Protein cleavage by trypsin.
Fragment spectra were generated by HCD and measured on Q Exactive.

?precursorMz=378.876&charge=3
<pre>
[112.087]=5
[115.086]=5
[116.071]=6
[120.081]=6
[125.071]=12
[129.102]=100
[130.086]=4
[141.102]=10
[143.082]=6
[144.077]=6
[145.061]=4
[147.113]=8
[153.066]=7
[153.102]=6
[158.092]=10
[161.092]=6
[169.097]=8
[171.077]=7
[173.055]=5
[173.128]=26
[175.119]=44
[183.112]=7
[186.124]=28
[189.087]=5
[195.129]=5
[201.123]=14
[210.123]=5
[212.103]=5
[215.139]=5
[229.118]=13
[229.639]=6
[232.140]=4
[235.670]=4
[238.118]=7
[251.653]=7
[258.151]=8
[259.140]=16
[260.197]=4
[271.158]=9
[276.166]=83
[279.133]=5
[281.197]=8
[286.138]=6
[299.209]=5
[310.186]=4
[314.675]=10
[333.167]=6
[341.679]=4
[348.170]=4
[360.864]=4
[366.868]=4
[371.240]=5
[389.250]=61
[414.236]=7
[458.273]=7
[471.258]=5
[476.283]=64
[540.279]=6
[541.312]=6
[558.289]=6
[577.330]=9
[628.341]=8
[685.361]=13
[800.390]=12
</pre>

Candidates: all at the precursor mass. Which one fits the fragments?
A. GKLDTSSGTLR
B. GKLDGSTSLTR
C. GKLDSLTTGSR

GKLDGSTSLTR, option B. Matched b and y ions stand at 6 for A, 11 for B and 4 for C.

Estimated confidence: 0.99
Peaks accounted for:
imm(R-NH3)	112.087
b3-H2O++	141.102
internal GS	145.061
y1-NH3	158.092
internal ST-CO	161.092
b2-NH3	169.097
internal ST-H2O	171.077
internal DG	173.055
internal SL-CO	173.128
y1	175.119
internal SL-H2O	183.112
b2	186.124
internal ST	189.087
y3++	195.129
internal SL	201.123
internal LT	215.139
internal LD	229.118
y4-H2O++	229.639
y2-NH3	259.140
y2	276.166
b3-H2O	281.197
internal LDG	286.138
b3	299.209
y3-H2O	371.240
y3	389.250
b4	414.236
y4-H2O	458.273
b5	471.258
y4	476.283
b6-H2O	540.279
b6	558.289
y5	577.330